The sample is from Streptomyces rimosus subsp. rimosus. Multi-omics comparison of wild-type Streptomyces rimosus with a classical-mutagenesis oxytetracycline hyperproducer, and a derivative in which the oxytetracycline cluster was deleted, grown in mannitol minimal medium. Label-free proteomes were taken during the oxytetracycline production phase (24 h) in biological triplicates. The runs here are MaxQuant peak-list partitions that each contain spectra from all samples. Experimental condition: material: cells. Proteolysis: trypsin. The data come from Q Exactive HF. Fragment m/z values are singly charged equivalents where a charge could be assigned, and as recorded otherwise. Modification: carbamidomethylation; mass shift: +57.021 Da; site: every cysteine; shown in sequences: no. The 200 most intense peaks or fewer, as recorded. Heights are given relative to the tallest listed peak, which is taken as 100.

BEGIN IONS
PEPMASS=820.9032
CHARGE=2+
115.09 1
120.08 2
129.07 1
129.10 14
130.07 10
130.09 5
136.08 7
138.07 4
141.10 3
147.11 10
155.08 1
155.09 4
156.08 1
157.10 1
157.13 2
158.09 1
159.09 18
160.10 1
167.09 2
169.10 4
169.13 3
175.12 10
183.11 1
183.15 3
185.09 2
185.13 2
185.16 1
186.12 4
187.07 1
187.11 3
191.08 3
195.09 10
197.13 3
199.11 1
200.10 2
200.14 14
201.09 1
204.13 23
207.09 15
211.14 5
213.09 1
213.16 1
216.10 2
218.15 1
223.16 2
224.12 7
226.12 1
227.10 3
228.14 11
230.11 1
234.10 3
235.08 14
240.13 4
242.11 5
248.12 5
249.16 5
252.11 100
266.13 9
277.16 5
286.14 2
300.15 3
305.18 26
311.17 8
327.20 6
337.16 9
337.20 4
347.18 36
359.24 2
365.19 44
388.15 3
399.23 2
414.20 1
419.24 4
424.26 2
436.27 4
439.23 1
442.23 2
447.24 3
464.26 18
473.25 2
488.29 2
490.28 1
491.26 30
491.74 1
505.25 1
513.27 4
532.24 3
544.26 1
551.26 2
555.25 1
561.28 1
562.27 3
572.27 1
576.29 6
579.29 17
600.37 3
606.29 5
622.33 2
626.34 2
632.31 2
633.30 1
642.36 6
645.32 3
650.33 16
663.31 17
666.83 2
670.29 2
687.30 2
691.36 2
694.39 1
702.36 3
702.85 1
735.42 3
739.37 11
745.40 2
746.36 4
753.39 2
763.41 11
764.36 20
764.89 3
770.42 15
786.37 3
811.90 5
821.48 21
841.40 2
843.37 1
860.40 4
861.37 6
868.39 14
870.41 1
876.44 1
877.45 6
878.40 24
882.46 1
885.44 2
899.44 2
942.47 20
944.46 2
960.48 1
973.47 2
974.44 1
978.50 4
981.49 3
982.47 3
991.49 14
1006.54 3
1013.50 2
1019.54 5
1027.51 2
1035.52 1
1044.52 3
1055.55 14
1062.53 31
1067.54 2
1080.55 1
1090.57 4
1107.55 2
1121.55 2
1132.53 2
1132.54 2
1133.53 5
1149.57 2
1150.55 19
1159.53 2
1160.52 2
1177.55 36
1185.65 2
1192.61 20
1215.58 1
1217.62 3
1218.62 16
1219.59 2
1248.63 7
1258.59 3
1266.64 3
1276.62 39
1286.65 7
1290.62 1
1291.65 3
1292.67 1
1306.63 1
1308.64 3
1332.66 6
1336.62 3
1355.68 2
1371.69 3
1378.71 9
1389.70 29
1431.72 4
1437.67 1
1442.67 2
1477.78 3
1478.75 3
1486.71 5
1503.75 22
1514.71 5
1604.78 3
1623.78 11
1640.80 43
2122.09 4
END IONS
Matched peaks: 147.11 [y1], 204.13 [y2], 305.18 [y3], 491.26 [y4], 606.29 [y5], 663.31 [y6], 764.36 [y7], 878.40 [y8], 991.49 [y9], 1062.53 [y10], 1177.55 [y11], 1276.62 [y12], 1389.70 [y13], 1503.75 [y14], 252.11 [b2], 365.19 [b3], 464.26 [b4], 579.29 [b5], 650.33 [b6], 763.41 [b7], 877.45 [b8], 439.23 [b8++], 978.50 [b9], 1035.52 [b10], 1150.55 [b11], 1336.62 [b12], 1437.67 [b13], 129.10 [y1-H2O], 130.09 [y1-NH3], 186.12 [y2-H2O], 187.11 [y2-NH3], 473.25 [y4-H2O], 860.40 [y8-H2O], 861.37 [y8-NH3], 973.47 [y9-H2O], 1044.52 [y10-H2O], 1159.53 [y11-H2O], 1160.52 [y11-NH3], 1371.69 [y13-H2O], 1486.71 [y14-NH3], 234.10 [b2-H2O], 235.08 [b2-NH3], 347.18 [b3-H2O], 447.24 [b4-NH3], 561.28 [b5-H2O], 562.27 [b5-NH3], 632.31 [b6-H2O], 633.30 [b6-NH3], 745.40 [b7-H2O], 960.48 [b9-H2O], 1132.54 [b11-H2O], 1133.53 [b11-NH3], 224.12 [a2], 337.20 [a3], 622.33 [a6], 735.42 [a7], 1308.64 [a12], 811.90 [p-H2O++], 1640.80 [p], 157.13 [int. AL-CO], 185.13 [int. AL], 185.16 [int. IV-CO], 187.07 [int. DA], 200.14 [int. NI-CO], 213.16 [int. IV], 216.10 [int. NT], 228.14 [int. NI], 286.14 [int. VDA], 300.15 [int. DAL], 327.20 [int. NIV], 388.15 [int. NTGD], 399.23 [int. IVDA], 414.20 [int. DALN], 442.23 [int. NIVD], 159.09 [Imm-W], 160.10 [Imm-W 13C]
Assignment: HNIVDALNTGDWTGK
Confidence: 0.99
Monoisotopic mass: 1639.7954 Da | Error: -2.2 ppm | Explained intensity: 62% | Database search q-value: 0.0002 | Organism: Streptomyces rimosus | Precursor neutral mass: 1639.792 Da | Residues whose order the peaks leave open: none